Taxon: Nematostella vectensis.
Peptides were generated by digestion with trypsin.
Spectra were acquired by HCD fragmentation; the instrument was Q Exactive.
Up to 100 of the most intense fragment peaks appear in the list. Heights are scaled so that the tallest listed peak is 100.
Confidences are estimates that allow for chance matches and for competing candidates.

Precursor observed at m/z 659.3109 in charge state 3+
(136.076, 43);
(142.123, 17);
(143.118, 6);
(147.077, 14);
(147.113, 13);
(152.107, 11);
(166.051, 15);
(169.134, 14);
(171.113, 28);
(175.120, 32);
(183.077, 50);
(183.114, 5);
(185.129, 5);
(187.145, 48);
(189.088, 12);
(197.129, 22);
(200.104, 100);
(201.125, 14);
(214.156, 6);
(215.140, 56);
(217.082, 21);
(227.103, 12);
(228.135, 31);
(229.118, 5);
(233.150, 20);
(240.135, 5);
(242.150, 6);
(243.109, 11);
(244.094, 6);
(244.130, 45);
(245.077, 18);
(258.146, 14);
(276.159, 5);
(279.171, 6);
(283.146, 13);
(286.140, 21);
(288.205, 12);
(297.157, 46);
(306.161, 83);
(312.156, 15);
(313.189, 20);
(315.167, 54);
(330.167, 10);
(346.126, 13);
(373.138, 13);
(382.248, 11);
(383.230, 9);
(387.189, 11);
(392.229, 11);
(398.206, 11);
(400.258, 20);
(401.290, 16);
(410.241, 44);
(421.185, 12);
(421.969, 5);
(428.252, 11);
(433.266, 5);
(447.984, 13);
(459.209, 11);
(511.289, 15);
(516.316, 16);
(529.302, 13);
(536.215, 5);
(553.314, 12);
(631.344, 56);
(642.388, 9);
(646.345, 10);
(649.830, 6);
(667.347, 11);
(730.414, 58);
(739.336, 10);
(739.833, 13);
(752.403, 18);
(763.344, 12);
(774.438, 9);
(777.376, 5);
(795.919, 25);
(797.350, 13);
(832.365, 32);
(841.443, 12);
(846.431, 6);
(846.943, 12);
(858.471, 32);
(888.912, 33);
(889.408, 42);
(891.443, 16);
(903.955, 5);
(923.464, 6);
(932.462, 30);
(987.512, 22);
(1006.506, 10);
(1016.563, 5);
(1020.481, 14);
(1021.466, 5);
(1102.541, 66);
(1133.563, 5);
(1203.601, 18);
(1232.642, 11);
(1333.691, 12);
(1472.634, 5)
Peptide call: AQLADNDDLEKNLDDMR
Posterior probability: 0.99
Modifications: none; Formula: C79H130N24O33S; Theoretical neutral mass: 1974.8953 Da; Matched intensity: 25%; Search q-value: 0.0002; Protein: Uncharacterized protein (NEMVEDRAFT_v1g246748, A7SQE6); Residues: 409-425; Protein's organism: Nematostella vectensis; Observed mass: 1974.911 Da
Fragment ions:
175.120: y1
306.161: y2
421.185: y3
536.215: y4
763.344: y6
891.443: y7
1020.481: y8
1133.563: y9
739.336: y12^2
832.365: y14^2
888.912: y15^2
200.104: b2
313.189: b3
183.077: b2-NH3
739.833: y12^2 M+1
889.408: y15^2 M+1